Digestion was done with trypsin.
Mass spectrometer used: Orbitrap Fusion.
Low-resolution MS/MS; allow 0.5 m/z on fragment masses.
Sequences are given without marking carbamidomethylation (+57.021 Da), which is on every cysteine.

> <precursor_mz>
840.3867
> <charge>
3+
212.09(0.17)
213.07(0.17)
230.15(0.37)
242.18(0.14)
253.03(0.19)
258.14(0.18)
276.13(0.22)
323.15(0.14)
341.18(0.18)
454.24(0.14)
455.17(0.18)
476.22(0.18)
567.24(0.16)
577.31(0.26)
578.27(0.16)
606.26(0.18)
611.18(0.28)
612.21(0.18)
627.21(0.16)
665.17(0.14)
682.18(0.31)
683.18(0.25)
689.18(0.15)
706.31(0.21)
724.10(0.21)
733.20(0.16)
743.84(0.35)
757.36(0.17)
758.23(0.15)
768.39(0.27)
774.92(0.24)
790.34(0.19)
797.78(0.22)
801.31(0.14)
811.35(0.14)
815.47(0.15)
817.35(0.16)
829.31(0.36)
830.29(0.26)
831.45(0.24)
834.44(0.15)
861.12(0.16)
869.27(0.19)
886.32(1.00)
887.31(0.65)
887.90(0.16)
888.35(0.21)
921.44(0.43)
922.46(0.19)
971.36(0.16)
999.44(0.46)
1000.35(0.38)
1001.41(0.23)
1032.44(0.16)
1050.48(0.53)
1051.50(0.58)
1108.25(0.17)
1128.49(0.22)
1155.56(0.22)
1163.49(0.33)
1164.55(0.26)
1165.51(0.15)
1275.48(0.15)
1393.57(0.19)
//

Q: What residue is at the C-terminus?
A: The residue is lysine (K).

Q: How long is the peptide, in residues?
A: Length: 22 residues.

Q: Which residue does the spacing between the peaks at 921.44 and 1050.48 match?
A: Difference 129.04, in line with glutamate (E) (residue mass 129.04).

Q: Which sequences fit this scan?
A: DHNEDAFGIQTQIESQETSIEK (confidence 0.99)

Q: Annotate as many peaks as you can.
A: {"253.03": "b2", "258.14": "y2-H2O", "276.13": "y2", "476.22": "y4", "577.31": "y5", "611.18": "b5", "665.17": "b6-NH3", "682.18": "b6", "706.31": "y6", "801.31": "a7", "811.35": "b7-H2O", "817.35": "y7-NH3 or y14 2+", "829.31": "b7", "834.44": "y7", "869.27": "b8-NH3", "886.32": "b8", "887.31": "b8 isotope", "921.44": "y8", "922.46": "y8 isotope", "971.36": "a9", "999.44": "b9", "1032.44": "y9-H2O", "1050.48": "y9", "1163.49": "y10", "1164.55": "y10 isotope"}